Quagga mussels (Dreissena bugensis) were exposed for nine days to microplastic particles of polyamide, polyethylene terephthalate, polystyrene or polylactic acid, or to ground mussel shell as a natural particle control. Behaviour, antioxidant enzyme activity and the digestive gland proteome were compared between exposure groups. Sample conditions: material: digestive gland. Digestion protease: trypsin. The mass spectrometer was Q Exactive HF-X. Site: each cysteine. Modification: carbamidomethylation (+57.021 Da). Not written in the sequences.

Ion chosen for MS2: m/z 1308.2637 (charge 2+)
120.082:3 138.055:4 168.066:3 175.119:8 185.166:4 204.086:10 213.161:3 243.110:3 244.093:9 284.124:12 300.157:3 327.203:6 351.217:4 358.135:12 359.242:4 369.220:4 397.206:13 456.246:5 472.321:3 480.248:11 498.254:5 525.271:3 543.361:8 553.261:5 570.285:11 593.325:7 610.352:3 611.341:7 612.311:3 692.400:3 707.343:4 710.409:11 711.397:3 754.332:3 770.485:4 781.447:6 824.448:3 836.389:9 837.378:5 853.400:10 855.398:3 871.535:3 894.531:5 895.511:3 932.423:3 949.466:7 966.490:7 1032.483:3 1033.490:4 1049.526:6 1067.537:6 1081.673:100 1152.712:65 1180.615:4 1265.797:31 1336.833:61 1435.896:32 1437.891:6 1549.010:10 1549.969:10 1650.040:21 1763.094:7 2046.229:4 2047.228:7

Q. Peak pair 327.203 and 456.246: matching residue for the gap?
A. Here the gap is 129.043, a match for glutamate (E) with its residue mass of 129.043.

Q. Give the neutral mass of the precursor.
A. 2614.513 Da, from (m/z − 1.00728) × 2.

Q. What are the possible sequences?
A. LVNENPGEITLVALAPLTNIALALR
Certainty: 0.99

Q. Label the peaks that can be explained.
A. 175.119 y1, 359.242 y3, 472.321 y4, 543.361 y5, 770.485 y7, 871.535 y8, 1081.673 y10, 1152.712 y11, 1265.797 y12, 1336.833 y13, 1435.896 y14, 1650.040 y16, 1763.094 y17, 2046.229 y20, 213.161 b2, 327.203 b3, 456.246 b4, 570.285 b5, 853.400 b8, 966.490 b9, 1067.537 b10, 1180.615 b11, 553.261 b5-NH3, 707.343 b7-NH3, 836.389 b8-NH3, 949.466 b9-NH3, 1049.526 b10-H2O, 185.166 a2, 244.093 internal-NE, 284.124 internal-PGE, 300.157 internal-GEI, 358.135 internal-NEN, 397.206 internal-PGEI, 498.254 internal-PGEIT, 611.341 internal-PGEITL, 2047.228 y20 isotope

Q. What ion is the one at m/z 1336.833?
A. Ion: y13. m/z: 1336.833. Corresponds to the last 13 residues (ALAPLTNIALALR), charge 1+.